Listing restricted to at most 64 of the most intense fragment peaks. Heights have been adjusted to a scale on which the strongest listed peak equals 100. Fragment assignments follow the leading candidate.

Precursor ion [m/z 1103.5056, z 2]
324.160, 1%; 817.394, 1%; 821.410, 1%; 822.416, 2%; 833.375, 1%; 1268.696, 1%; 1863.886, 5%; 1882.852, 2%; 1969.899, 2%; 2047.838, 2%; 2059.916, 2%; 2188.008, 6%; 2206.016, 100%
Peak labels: 817.394 [y7], 1882.852 [y17], 1969.899 [y18 +S], 2059.916 [b19], 2206.016 [p]
Putative peptide: VHSPSGAVEEC[+57.0215]HVSELEPDK
Reliability: 60%
Measured neutral mass: 2204.997 Da

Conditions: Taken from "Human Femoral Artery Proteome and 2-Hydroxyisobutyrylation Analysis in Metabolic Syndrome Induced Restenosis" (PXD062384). Sample from Homo sapiens. The study examines how metabolic syndrome relates to restenosis after stenting in peripheral arterial disease, profiling the proteome and lysine 2-hydroxyisobutyrylation (Khib) in human femoral artery tissue. Whole-proteome and Khib-modified peptide analyses were performed on restenotic vessels from patients with and without metabolic syndrome. Enzyme used for proteolysis: trypsin. Run on timsTOF Pro. Processing: isotope clusters collapsed and converted to charge 1; other peaks left as measured.